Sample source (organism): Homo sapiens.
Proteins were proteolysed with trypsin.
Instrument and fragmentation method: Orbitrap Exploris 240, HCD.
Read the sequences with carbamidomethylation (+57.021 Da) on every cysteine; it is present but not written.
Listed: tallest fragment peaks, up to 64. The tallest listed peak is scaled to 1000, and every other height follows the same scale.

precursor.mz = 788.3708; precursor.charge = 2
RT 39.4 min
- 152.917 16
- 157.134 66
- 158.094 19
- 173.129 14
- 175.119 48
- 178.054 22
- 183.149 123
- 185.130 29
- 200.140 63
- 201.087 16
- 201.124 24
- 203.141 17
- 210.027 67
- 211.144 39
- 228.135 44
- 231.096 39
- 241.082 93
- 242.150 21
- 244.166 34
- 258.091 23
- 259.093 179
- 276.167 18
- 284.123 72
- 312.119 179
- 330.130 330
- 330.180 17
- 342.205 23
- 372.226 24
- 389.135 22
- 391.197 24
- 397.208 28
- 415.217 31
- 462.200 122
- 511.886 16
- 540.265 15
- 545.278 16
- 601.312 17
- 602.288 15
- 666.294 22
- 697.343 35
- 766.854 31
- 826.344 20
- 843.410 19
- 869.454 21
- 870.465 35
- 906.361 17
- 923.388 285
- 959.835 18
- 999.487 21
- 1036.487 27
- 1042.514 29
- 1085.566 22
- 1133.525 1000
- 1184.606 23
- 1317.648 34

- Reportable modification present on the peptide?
  Modifications to report: none.

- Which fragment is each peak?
  175.119: y1
276.167: y2
826.344: y6
923.388: y7
462.200: y7++
1036.487: y8
1133.525: y9
1317.648: y11
259.093: b2
330.130: b3
540.265: b5
158.094: y1-NH3
906.361: y7-NH3
241.082: b2-H2O
312.119: b3-H2O
231.096: a2
157.134: internal-AI-CO
173.129: internal-VT-CO
183.149: internal-IP-CO
185.130: internal-AI
201.087: internal-EA
201.124: internal-VT
211.144: internal-IP
258.091: internal-PC
389.135: internal-PCM

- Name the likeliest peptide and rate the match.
  1. EEAIPLPCMCVTR [99%]

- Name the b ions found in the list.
  b2, b3 and b5.

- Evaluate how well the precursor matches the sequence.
  That is an error of +1.0 ppm, since the calculated m/z is 788.3700.

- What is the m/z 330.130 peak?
  The ion at m/z 330.130 is b3, corresponding to the first 3 residues (EEA), charge 1+.